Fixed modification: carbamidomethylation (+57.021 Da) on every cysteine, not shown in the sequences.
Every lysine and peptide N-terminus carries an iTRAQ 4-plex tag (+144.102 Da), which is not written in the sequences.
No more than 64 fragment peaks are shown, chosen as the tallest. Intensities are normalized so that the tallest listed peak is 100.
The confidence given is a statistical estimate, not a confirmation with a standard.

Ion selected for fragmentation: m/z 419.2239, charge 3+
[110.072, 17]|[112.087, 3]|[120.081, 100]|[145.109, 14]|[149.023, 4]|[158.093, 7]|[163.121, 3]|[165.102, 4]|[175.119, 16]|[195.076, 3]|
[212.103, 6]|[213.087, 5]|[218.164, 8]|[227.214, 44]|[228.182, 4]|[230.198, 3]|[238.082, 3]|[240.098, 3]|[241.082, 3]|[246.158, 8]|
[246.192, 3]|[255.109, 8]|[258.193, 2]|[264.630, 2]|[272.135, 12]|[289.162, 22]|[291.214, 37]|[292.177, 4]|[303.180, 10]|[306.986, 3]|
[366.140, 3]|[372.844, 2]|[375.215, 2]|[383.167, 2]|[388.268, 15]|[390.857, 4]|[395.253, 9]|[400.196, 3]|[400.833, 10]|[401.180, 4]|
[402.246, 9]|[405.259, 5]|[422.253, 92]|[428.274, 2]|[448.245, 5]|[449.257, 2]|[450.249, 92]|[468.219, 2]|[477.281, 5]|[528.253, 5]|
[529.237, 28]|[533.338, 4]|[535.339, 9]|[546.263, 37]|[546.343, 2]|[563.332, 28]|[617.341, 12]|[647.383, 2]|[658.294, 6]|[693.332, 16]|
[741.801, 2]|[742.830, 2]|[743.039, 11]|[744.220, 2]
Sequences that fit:
* TGFLFQENR [very high]
Mods: only the fixed ones
Precursor mass error: +1.6 ppm
Matched intensity: 65%
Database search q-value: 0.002
Source protein: ATP-binding cassette domain-containing protein (ssuB, A0AAX2TS82)
Residues: 66-74
Matched peaks: 112.09: imm R-NH3 | 120.08: imm F | 145.11: tag ion | 158.09: y1-NH3 | 175.12: y1 | 218.16: a1 | 246.16: b1 | 264.63: y4-H2O²⁺ | 272.14: y2-NH3 | 289.16: y2 | 303.18: b2 | 400.20: y3-H2O | 401.18: y3-NH3 | 422.25: a3 | 450.25: b3 | 528.25: y4-H2O | 529.24: y4-NH3 | 535.34: a4 | 546.26: y4 | 563.33: b4 | 693.33: y5

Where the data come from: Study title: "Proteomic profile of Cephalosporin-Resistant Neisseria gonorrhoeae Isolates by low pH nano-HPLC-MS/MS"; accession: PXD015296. Species: Neisseria gonorrhoeae. The study compares the whole-cell proteomes of three extended-spectrum cephalosporin-resistant Neisseria gonorrhoeae clinical isolates with the susceptible reference strain ATCC 49226 to explore resistance mechanisms. All four strains were labelled with iTRAQ 4plex, mixed, and fractionated by high-pH reversed-phase chromatography before low-pH nano-LC-MS/MS. Recorded for this sample: material: cells; medium: GC agar; time: 20 h growth; extract: whole-cell lysate, tryptic peptides; itraq channels: reference strain ATCC 49226 (114) and three cephalosporin-resistant clinical isolates (115, 116, 117). Protein cleavage by trypsin. Instrument | Q Exactive.